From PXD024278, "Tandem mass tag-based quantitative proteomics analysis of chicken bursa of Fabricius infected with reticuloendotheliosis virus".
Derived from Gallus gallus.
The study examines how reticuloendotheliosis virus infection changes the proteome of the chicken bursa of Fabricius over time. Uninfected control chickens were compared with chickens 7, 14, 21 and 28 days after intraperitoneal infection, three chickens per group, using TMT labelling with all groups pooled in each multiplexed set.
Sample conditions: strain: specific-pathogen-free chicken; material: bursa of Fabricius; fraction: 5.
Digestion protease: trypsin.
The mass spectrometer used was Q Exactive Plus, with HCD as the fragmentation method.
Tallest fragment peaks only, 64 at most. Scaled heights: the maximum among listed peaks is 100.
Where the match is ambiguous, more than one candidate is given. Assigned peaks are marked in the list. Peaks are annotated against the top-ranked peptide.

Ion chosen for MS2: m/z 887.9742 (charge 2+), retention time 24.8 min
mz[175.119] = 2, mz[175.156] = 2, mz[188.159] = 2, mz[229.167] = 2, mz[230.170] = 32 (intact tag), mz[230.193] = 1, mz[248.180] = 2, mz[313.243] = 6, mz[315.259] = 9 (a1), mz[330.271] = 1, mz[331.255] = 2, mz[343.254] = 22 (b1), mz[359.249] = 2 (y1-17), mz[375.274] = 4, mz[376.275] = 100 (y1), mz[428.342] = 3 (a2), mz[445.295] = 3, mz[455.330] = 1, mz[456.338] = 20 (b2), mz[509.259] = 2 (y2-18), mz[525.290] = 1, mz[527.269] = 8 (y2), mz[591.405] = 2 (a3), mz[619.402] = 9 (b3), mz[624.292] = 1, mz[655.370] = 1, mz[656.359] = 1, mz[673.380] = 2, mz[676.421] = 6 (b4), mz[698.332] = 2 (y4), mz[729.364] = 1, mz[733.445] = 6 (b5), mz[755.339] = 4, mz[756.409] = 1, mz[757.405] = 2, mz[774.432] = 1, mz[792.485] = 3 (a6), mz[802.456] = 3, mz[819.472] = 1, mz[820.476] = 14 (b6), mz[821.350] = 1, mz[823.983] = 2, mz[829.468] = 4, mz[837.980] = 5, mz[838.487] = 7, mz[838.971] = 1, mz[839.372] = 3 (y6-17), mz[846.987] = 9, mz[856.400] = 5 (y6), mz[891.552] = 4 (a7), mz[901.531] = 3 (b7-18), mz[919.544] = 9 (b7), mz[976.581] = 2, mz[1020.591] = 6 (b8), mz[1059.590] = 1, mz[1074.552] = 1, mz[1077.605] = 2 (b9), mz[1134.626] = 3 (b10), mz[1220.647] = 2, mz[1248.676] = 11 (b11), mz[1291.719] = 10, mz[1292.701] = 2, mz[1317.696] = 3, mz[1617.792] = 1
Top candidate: [TMT6plex]-IIYGGSVTGGNC[Trioxidation]K[TMT6plex]
Posterior probability: 90%
PTMs: a TMT 6/10/11-plex tag on the N-terminus, trioxidation on C12 and a TMT 6/10/11-plex tag on K13 | Molecular formula: C70[13C]8H129N17[15N]2O25S | Theoretical neutral mass: 1773.9337 Da | Error: +0.1 ppm | Explained intensity: 74% | Cleavages seen: 12 of 12 | Measured neutral mass: 1773.934 Da